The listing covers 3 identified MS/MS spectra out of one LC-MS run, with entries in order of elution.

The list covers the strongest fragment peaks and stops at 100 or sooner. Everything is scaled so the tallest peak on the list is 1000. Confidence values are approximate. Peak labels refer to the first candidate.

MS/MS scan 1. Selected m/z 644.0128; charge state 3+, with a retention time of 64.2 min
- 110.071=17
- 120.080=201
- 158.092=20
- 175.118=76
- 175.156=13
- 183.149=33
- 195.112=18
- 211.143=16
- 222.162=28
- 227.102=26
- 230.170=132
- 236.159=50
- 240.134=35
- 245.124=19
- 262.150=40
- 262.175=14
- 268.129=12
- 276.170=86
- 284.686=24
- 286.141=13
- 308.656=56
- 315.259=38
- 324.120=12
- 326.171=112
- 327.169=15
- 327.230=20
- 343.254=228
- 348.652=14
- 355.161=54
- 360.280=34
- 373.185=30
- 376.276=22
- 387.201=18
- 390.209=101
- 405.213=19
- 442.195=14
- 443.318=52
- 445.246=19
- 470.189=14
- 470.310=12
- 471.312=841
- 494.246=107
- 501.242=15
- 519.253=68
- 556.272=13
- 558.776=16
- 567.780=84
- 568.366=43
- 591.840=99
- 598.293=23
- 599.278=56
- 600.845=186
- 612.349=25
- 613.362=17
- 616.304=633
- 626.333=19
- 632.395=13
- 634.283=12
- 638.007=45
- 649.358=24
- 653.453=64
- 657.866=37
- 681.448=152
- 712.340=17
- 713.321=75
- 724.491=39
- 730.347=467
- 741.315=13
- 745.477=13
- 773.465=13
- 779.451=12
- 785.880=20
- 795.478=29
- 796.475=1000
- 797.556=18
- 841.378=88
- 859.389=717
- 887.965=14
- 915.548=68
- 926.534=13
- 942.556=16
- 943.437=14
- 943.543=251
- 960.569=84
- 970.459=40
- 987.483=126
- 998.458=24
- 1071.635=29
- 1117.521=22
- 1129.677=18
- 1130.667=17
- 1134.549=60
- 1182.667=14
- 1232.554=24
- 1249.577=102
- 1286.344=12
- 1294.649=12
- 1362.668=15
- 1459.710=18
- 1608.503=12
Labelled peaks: y(7) = 859.389, y(5) = 616.304, y(6) = 730.347, immonium F = 120.080, b(8)++ = 600.845, intact tag = 230.170, int PLD = 326.171, y(3) = 390.209, b(8)-H2O++ = 591.840, y(7)-H2O = 841.378, y(1) = 175.118, y(6)-NH3 = 713.321, y(4) = 519.253, y(5)++ = 308.656, y(5)-NH3 = 599.278, int PEQ = 355.161, p-H2O+++ = 638.007, y(2) = 262.150, b(9)++ = 657.866, y(3)-NH3 = 373.185, b(7) = 1071.635, b(9)-NH3++ = 649.358, y(5)-H2O = 598.293, y(1)-NH3 = 158.092, y(2)-NH3 = 245.124, y(6)-H2O = 712.340, y(4)-H2O = 501.242, int ENPE = 470.189, b(8)-H2O = 1182.667, int PEQS = 442.195
Candidates: {"LQPLDFK[+229.1629]ENPEQSR": 0.99}

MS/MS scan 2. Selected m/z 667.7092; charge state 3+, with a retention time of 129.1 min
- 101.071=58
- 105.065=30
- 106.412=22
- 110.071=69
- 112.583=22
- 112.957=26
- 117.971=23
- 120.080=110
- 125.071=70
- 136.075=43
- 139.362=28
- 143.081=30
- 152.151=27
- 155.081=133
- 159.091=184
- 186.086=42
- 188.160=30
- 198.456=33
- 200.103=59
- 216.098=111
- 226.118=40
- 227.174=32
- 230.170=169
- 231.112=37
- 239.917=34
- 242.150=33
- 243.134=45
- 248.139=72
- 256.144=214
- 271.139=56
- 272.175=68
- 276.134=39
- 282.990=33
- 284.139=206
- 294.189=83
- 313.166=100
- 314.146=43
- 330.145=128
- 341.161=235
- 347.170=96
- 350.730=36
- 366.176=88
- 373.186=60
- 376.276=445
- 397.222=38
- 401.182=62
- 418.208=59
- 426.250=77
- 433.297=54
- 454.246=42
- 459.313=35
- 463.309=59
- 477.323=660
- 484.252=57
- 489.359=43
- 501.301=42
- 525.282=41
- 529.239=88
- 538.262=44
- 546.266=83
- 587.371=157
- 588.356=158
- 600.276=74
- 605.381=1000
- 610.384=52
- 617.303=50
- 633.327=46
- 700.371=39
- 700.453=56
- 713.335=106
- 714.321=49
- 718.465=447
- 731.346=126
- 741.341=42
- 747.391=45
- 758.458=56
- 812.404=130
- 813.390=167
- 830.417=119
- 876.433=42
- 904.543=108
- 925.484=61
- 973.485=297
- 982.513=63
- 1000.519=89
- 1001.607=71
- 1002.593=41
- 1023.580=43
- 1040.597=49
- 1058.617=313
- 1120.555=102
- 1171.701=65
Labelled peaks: y(3) = 605.381, y(2) = 477.323, y(4) = 718.465, y(1) = 376.276, y(7) = 1058.617, int GPW = 341.161, int PW-CO = 256.144, int PW = 284.139, immonium W = 159.091, intact tag = 230.170, b(8)-NH3 = 813.390, y(3)-NH3 = 588.356, y(3)-H2O = 587.371, int GP = 155.081, b(8)-H2O = 812.404, b(3)-NH3 = 330.145, b(7) = 731.346, b(8) = 830.417, immonium F = 120.080, y(5) = 904.543, b(7)-H2O = 713.335, b(3) = 347.170, b(10) = 1000.519, b(5)-NH3 = 529.239, y(3)-H2O++ = 294.189, b(5) = 546.266, b(6)-NH3 = 600.276, a(2) = 248.139, y(8) = 1171.701, b(10)-H2O = 982.513, b(4)-NH3 = 401.182, b(9)-H2O = 925.484, b(4) = 418.208, int AQ = 200.103, a(1) = 101.071, y(4)-H2O = 700.453, int AAQ = 271.139, b(6) = 617.303, b(7)-NH3 = 714.321, int QAN = 314.146, y(6)++ = 501.301, int AN = 186.086, int IGPW = 454.246, int PWIQ = 525.282, b(2) = 276.134, int PWI = 397.222, y(4)-H2O++ = 350.730, y(2)-H2O = 459.313, int IQ = 242.150, int AA = 143.081
Candidates: {"QFAAQANVIGPWIQTK[+229.1629]": 0.99}

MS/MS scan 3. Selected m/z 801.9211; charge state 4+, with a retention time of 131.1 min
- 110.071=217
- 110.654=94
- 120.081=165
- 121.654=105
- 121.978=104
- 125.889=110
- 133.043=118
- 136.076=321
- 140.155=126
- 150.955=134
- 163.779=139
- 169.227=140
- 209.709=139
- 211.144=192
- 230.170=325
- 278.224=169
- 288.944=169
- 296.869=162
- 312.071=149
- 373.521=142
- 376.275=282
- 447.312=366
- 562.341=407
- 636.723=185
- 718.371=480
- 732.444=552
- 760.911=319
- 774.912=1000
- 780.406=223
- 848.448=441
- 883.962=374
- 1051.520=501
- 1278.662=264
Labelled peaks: b(12)++ = 774.912, y(5) = 732.444, b(17)++ = 1051.520, b(11)++ = 718.371, b(13)++ = 848.448, y(3) = 562.341, b(14)++ = 883.962, y(2) = 447.312, intact tag = 230.170, immonium Y = 136.076, y(1) = 376.275, immonium H = 110.071, immonium F = 120.081
Candidates: {"[+229.1629]-HLVGGERDPMNLFAYGDVDGVGIDAK[+229.1629] with an M+1 precursor": 0.90}

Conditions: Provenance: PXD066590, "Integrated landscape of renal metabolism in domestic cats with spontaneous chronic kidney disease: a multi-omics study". The sample originates from Felis catus. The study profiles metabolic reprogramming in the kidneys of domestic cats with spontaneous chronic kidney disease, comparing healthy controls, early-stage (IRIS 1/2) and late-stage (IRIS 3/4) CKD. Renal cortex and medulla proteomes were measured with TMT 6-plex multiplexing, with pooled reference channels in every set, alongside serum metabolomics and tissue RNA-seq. The sample: material: kidney medulla. The peptides come from proteins digested with trypsin. Data acquired on Orbitrap Fusion Lumos.